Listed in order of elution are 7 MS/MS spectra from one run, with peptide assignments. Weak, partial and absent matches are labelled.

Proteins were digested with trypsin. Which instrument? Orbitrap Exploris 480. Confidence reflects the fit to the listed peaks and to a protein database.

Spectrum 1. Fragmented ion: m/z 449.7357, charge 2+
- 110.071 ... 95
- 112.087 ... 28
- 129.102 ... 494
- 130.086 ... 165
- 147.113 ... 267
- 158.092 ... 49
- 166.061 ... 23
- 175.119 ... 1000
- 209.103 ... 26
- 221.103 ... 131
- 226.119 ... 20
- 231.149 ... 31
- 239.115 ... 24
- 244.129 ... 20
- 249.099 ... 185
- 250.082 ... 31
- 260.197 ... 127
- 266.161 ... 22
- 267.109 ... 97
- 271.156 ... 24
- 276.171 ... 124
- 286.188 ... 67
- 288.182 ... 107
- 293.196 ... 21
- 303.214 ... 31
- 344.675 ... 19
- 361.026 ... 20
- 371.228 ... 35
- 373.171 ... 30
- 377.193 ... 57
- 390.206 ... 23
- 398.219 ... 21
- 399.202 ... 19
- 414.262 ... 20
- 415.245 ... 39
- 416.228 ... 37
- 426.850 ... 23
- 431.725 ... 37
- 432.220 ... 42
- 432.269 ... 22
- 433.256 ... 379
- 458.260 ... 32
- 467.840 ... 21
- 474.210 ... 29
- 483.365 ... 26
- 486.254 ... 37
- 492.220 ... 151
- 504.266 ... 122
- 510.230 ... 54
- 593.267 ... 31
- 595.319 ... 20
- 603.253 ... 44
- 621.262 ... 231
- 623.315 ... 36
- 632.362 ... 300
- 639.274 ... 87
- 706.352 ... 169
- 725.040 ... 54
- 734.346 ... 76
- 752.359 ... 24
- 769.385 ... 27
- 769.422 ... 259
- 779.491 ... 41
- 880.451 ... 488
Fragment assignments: 147.113 is y1 +K | 260.197 is y2 +I | 504.266 is y4 +DE | 632.362 is y5 +K | 769.422 is y6 +H | 267.109 is b2 +EH | 510.230 is b4 +KD | 639.274 is b5 +E | 752.359 is b6 +I | 129.102 is y1-H2O | 130.086 is y1-NH3 | 371.228 is y3-H2O | 486.254 is y4-H2O | 249.099 is b2-H2O | 377.193 is b3-H2O | 492.220 is b4-H2O | 621.262 is b5-H2O | 734.346 is b6-H2O | 239.115 is a2 | 373.171 is int(KDE) | 110.071 is immonium H
Candidate: EHKDEIK, probability 0.99
Explained intensity: 46%

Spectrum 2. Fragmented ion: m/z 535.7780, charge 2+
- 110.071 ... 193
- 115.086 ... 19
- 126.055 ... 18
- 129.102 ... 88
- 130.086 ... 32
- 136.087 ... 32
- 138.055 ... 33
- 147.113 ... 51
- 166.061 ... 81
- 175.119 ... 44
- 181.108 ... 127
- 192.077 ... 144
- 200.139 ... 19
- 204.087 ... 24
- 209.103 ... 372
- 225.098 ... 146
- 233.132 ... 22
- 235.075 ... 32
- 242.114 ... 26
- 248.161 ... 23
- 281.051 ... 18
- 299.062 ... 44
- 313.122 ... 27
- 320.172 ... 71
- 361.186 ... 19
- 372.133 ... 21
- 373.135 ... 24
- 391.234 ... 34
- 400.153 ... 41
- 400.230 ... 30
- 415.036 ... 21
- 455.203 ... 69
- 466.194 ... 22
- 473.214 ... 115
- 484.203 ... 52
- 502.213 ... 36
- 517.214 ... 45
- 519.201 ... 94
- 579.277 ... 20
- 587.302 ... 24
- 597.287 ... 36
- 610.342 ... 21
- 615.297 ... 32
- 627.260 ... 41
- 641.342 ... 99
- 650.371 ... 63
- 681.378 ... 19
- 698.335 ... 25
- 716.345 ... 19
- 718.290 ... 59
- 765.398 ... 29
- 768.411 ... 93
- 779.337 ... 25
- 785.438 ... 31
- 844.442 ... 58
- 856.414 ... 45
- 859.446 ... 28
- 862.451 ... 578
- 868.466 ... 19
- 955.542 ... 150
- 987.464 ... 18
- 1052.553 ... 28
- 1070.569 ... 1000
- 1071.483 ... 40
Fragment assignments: 147.113 is y1 +K | 248.161 is y2 +T | 650.371 is y6 | 765.398 is y7 +D | 862.451 is y8 +P | 209.103 is b2 +AH | 129.102 is y1-H2O | 130.086 is y1-NH3 | 844.442 is y8-H2O | 181.108 is a2 | 502.213 is int(PDTST) | 615.297 is int(PDTSTL) | 110.071 is immonium H
Candidate: AHPDTSTLTK, probability 0.99
Explained intensity: 34%

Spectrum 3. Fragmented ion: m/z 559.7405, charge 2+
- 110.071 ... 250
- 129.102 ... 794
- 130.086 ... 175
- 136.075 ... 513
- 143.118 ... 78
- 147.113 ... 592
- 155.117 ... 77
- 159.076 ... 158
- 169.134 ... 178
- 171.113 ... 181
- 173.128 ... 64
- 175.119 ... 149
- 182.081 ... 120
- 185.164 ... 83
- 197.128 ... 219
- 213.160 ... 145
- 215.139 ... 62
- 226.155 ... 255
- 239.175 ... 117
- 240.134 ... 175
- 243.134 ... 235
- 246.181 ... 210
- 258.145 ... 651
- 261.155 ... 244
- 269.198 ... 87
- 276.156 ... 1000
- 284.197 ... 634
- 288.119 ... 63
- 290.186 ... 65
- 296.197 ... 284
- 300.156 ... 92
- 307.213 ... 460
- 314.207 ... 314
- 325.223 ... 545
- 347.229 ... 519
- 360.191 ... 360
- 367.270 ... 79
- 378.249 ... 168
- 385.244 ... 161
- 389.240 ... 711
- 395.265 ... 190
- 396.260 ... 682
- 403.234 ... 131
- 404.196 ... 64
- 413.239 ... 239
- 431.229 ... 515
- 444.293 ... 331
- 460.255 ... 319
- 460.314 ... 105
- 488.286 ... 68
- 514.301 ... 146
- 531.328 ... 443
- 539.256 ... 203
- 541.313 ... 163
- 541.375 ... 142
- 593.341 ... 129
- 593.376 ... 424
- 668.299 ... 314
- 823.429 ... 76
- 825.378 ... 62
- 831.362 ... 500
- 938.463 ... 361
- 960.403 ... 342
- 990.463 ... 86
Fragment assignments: 175.119 is y1 +R | 539.256 is y4 +NSY | 668.299 is y5 +E | 831.362 is y6 +Y | 960.403 is y7 +E | 159.076 is b2 +SA | 288.119 is b3 +E | 136.075 is immonium Y
Candidate: SAEYENSYR, probability 0.85
Explained intensity: 13%

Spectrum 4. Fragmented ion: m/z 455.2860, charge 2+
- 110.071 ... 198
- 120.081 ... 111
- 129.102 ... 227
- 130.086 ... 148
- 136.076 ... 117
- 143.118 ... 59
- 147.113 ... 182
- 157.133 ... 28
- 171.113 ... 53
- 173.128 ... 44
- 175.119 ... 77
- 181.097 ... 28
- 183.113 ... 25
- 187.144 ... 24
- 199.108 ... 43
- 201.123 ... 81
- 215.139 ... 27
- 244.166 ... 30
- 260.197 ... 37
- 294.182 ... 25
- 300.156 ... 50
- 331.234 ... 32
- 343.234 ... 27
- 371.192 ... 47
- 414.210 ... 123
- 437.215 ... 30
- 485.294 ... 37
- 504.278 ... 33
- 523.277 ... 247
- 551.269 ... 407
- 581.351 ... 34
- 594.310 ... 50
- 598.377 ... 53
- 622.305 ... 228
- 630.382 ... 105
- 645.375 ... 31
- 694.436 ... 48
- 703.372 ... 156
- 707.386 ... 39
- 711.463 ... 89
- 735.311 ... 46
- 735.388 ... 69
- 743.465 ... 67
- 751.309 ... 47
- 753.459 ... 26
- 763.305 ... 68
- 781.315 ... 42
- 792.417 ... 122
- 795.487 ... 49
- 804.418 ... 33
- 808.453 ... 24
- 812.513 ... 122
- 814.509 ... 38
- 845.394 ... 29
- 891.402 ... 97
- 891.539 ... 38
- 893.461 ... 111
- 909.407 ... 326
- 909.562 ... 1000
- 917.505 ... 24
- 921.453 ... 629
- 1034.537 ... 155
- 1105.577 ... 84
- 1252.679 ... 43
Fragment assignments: 175.119 is y1 +R | 485.294 is y4 +GRP | 598.377 is y5 +L | 711.463 is y6 +L | 812.513 is y7 +T | 199.108 is b2 +PT | 581.351 is y5-NH3 | 694.436 is y6-NH3 | 795.487 is y7-NH3 | 181.097 is b2-H2O | 294.182 is b3-H2O | 171.113 is a2 | 909.562 is p
Candidate: PTLLGRPR, probability 0.90
Explained intensity: 25%

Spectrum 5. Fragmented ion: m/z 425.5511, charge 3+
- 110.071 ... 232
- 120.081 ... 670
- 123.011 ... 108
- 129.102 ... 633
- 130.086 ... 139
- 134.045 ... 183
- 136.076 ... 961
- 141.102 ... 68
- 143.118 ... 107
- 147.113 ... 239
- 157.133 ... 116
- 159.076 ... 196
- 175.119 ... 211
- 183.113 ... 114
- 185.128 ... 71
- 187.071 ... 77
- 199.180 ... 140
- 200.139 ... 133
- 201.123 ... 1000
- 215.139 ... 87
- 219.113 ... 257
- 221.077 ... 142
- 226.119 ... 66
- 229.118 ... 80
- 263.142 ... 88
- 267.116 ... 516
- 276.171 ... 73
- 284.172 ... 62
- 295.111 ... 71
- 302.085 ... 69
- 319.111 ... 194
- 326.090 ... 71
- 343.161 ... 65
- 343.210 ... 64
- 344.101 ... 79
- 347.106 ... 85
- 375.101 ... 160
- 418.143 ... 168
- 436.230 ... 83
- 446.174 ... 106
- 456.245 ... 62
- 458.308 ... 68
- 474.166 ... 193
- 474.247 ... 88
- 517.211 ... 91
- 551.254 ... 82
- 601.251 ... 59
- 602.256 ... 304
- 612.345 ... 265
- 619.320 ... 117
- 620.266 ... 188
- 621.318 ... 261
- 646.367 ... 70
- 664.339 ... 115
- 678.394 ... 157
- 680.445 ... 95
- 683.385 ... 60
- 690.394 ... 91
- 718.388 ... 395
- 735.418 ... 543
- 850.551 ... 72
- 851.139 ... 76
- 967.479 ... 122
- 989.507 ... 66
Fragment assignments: 147.113 is y1 +K | 284.172 is y2 +H | 718.388 is y6 | 989.507 is y9 +DGV | 187.071 is b2 +DA | 129.102 is y1-H2O | 130.086 is y1-NH3 | 159.076 is a2 | 110.071 is immonium H | 120.081 is immonium F
Candidate: DAVDGVSFSLHK, probability 0.80

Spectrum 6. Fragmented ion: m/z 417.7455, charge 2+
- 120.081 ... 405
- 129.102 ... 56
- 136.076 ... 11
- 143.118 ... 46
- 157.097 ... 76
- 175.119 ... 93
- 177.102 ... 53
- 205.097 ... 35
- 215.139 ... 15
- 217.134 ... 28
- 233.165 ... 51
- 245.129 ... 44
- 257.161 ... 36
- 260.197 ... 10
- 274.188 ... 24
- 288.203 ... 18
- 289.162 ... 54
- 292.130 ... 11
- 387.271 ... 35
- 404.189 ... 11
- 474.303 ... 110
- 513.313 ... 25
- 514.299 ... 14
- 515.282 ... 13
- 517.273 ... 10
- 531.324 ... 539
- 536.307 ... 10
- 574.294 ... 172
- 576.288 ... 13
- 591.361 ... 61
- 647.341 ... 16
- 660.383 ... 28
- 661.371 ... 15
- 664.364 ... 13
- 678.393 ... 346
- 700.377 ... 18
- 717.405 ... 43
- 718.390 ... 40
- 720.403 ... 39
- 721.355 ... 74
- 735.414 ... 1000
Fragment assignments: 175.119 is y1 +R | 274.188 is y2 +V | 387.271 is y3 +I | 474.303 is y4 +S | 531.324 is y5 +G | 678.393 is y6 +F | 735.414 is y7 +G | 157.097 is b2 +VG | 257.161 is y2-NH3 | 513.313 is y5-H2O | 514.299 is y5-NH3 | 661.371 is y6-NH3 | 717.405 is y7-H2O | 718.390 is y7-NH3 | 129.102 is a2 | 177.102 is int(GF-CO) | 205.097 is int(GF) | 292.130 is int(FGS) | 120.081 is immonium F
Candidate: VGFGSIVR, probability 0.99
Explained intensity: 80%

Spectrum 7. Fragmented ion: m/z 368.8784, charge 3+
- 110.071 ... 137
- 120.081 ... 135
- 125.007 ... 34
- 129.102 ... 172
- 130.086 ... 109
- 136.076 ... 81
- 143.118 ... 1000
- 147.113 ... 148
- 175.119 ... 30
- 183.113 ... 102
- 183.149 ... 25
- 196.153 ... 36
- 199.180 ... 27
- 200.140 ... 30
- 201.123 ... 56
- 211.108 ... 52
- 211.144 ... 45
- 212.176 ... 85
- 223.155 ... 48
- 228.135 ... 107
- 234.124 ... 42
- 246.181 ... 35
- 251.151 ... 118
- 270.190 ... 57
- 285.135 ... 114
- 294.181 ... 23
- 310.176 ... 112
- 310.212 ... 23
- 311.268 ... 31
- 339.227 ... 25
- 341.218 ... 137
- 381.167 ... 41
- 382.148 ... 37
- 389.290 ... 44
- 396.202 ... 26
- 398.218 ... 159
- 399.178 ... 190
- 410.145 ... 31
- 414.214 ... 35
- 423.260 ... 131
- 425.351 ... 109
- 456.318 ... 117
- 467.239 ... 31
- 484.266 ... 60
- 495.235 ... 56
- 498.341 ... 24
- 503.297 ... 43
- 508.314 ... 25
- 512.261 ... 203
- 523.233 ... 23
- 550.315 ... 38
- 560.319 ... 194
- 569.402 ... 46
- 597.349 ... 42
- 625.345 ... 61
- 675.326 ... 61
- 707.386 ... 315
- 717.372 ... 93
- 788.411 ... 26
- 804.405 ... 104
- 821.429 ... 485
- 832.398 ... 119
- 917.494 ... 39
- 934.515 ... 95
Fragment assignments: 147.113 is y1 +K | 310.176 is y2 +Y | 423.260 is y3 +L | 560.319 is y4 +H | 707.386 is y5 +F | 821.429 is y6 +N | 934.515 is y7 +L | 129.102 is y1-H2O | 130.086 is y1-NH3 | 804.405 is y6-NH3 | 917.494 is y7-NH3 | 143.118 is a2 | 200.140 is int(LN-CO) | 223.155 is int(HL-CO) | 228.135 is int(LN) | 251.151 is int(HL) | 285.135 is int(FH) | 341.218 is int(LLN) | 398.218 is int(FHL) | 399.178 is int(NFH) | 414.214 is int(HLY) | 512.261 is int(LNFH) | 110.071 is immonium H | 120.081 is immonium F | 136.076 is immonium Y
Candidate: GLLNFHLYK, probability 0.99
Explained intensity: 70%